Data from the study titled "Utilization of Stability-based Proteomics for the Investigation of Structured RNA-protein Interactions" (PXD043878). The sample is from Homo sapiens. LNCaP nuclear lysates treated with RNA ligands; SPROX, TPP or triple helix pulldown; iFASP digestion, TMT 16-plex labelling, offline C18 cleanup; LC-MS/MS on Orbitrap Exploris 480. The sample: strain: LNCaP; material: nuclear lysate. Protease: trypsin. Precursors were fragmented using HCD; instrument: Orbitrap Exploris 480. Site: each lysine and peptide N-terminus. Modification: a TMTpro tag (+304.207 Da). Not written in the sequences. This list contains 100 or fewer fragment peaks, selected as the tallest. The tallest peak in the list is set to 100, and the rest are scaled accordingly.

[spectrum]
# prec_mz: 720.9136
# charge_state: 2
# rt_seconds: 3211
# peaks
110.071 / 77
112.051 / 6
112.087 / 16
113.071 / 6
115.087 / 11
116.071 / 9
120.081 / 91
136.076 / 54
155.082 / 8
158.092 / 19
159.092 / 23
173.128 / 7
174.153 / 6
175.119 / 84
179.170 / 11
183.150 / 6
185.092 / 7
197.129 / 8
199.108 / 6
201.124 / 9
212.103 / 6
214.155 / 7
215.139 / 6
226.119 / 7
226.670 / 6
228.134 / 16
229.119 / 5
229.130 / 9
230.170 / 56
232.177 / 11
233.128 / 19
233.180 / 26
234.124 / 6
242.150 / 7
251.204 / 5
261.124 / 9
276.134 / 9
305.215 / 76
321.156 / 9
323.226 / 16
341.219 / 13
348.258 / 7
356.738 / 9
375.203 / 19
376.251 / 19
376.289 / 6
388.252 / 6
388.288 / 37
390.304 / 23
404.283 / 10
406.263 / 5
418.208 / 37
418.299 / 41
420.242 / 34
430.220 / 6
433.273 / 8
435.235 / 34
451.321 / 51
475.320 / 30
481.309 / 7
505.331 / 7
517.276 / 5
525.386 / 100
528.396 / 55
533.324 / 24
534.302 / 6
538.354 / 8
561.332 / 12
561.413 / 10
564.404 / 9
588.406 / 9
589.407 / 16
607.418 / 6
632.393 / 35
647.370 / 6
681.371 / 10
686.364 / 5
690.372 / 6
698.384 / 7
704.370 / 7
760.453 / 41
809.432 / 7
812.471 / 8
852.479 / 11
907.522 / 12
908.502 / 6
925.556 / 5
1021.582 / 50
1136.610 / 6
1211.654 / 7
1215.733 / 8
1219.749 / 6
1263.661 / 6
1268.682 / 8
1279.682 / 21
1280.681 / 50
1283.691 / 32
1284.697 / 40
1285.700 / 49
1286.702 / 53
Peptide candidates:
1) DIVQFVPYR - 99%
Modifications: only the fixed ones; Theoretical neutral mass: 1439.8097 Da; Intensity explained: 35%; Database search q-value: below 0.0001; Protein match: Copine-1 (CPNE1, Q99829); Position in protein: 479-487; Precursor neutral mass: 1439.813 Da
Explained peaks: {"imm R-NH3": 112.09, "imm F": 120.08, "imm Y": 136.08, "y1-NH3": 158.09, "y1": 175.12, "whole tag": 305.22, "y2-NH3": 321.16, "internal IVQ": 341.22, "internal VQF": 375.20, "y3-NH3": 418.21, "b1": 420.24, "y3": 435.24, "a2": 505.33, "y4-NH3": 517.28, "b2": 533.32, "y4": 534.30, "b3": 632.39, "y5": 681.37, "b4": 760.45, "y6": 809.43, "b5": 907.52, "y7": 908.50, "y8": 1021.58}